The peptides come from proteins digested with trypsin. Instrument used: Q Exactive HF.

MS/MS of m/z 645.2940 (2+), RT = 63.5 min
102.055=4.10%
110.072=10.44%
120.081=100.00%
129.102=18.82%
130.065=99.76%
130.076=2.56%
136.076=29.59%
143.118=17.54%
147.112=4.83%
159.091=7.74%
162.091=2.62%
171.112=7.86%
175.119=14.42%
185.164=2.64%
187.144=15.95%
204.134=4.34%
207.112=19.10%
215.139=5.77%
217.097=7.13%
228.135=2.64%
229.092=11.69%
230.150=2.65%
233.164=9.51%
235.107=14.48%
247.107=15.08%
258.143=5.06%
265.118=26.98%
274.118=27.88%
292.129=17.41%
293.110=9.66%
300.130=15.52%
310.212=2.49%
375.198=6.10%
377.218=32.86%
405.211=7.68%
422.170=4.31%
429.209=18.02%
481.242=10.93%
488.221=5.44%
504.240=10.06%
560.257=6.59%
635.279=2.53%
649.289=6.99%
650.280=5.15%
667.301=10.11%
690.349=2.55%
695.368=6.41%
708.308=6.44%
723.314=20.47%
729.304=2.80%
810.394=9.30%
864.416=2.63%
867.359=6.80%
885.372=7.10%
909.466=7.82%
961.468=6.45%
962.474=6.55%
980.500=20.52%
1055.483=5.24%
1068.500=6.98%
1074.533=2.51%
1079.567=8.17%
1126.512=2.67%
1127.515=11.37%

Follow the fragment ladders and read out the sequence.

The neutral mass calculated from the precursor m/z 645.2940 and charge 2+ is 1288.573 Da.

From the C-terminus, the y series, with water plus one proton (19.018) as its origin:
y1 175.119: +156.101 = R
y3 375.198: +200.079 = maybe A + E; order not shown
y4 504.240: +129.042 = E
y5 667.301: +163.061 = Y
y 885.372: +218.071 = maybe A + M(+15.99), or M + S; order not shown
y 1055.483: +170.111 = maybe A + V, or G + L/I; order not shown
Delta mass, final y ion to intact peptide (MH+): 234.10 = maybe A + Y, or F + S, or H + P; order not shown

b ions, from the N-terminus, starting at a proton (1.007):
b2 235.107: +234.100 = maybe A + Y, or F + S, or H + P; order not shown
b3 292.129: +57.022 = G
b4 405.211: +113.082 = L/I

From these steps alone: [gap 234.100]GL[gap 218.071]YE[gap 200.079]R. L = Leu or Ile.

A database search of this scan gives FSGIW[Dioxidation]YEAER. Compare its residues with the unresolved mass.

FS accounts for the 234.100 gap (calc. 234.100).
W[Dioxidation] accounts for the 218.071 gap (calc. 218.069).
AE accounts for the 200.079 gap (calc. 200.080).
Total: 1288.572 Da calculated, 1288.573 Da from the precursor.

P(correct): 90%
Assignments: 175.119 -> y1; 375.198 -> y3; 504.240 -> y4; 667.301 -> y5; 885.372 -> y6; 1055.483 -> y8; 235.107 -> b2; 292.129 -> b3; 405.211 -> b4; 649.289 -> y5-H2O; 650.280 -> y5-NH3; 867.359 -> y6-H2O; 217.097 -> b2-H2O; 274.118 -> b3-H2O; 207.112 -> a2; 377.218 -> a4; 258.143 -> int. SGI; 102.055 -> imm. E; 120.081 -> imm. F; 136.076 -> imm. Y; 159.091 -> imm. W